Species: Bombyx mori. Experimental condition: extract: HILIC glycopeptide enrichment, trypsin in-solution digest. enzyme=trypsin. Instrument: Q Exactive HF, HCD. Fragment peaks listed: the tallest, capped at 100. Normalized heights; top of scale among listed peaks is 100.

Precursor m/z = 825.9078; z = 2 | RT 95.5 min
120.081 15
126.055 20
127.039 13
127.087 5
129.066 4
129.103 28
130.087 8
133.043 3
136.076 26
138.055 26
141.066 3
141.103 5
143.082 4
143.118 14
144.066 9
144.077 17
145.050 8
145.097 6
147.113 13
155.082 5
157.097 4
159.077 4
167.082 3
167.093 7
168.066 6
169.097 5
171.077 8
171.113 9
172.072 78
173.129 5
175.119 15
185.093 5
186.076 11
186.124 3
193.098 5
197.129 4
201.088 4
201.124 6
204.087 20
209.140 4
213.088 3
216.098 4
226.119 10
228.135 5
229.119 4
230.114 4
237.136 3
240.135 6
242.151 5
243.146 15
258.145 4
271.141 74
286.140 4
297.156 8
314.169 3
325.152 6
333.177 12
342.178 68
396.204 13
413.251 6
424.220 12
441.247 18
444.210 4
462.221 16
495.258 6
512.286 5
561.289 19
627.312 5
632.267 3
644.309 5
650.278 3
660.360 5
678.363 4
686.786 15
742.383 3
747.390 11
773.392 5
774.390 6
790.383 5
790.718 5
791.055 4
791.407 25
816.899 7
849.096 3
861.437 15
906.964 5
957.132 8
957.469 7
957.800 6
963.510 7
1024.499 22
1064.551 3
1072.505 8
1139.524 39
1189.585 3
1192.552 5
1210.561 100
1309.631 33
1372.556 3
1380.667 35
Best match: [Carbamidomethyl]-GGVAVADYNSVVEGEK
Probability: 0.60
Peak annotations:
147.11 → y1
333.18 → y3
462.22 → y4
561.29 → y5
660.36 → y6
747.39 → y7
861.44 → y8
1024.50 → y9
1139.52 → y10
1210.56 → y11
1309.63 → y12
1380.67 → y13
172.07 → b2
271.14 → b3
342.18 → b4
441.25 → b5
512.29 → b6
627.31 → b7
1189.59 → b12
129.10 → y1-H2O
130.09 → y1-NH3
258.15 → y2-H2O
444.21 → y4-H2O
1192.55 → y11-H2O
1072.51 → b11-H2O
144.08 → a2
243.15 → a3
413.25 → a5
816.90 → precursor-H2O 2+
143.12 → int VA-CO
157.10 → int GV
171.11 → int VA
201.12 → int VE-CO
228.14 → int GVA
229.12 → int VE
242.15 → int AVA
286.14 → int VAD
136.08 → immonium Y